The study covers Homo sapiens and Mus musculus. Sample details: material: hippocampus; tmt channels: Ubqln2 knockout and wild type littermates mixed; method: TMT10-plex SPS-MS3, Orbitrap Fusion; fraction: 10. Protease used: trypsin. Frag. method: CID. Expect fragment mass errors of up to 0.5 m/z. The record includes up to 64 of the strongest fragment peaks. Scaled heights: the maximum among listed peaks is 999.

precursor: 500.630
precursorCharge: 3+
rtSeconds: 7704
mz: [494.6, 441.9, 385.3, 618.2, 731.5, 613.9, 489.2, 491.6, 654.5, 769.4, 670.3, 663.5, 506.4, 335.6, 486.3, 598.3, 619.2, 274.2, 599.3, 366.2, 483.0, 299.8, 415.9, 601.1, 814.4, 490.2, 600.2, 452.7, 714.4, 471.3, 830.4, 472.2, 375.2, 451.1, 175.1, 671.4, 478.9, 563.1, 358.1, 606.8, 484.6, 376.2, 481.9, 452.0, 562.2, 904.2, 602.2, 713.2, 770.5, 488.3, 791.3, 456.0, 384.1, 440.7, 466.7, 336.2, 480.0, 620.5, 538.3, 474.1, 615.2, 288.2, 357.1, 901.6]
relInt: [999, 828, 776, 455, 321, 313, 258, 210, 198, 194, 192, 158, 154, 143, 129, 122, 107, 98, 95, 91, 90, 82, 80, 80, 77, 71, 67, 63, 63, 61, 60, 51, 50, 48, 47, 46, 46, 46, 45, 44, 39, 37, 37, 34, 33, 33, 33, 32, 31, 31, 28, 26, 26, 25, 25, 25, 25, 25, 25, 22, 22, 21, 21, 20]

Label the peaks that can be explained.
175.1 [y1 +R] | 274.2 [y2 +V] | 375.2 [y3 +T] | 489.2 [y4 +N] | 618.2 [y5 +E] | 731.5 [y6 +L] | 366.2 [y6^2] | 830.4 [y7 +V] | 415.9 [y7^2] | 901.6 [y8 +A] | 486.3 [b3 +(tmt)-NAA] | 670.3 [b5 +IA] | 769.4 [b6 +V] | 385.3 [b6^2] | 441.9 [b7^2 +L] | 506.4 [b8^2 +E] | 613.9 [b10^2 +NT] | 663.5 [b11^2 +V] | 654.5 [b11-H2O^2] | 494.6 [precursor-H2O^3] | 490.2 [y4 M+1] | 619.2 [y5 M+1] | 671.4 [b5 M+1] | 770.5 [b6 M+1]

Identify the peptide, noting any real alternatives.
(tmt)-NAAIAVLENTVR [99%]

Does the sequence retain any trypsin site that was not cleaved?
None were missed.

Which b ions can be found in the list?
b3, b5, b6, b7, b8, b10 and b11.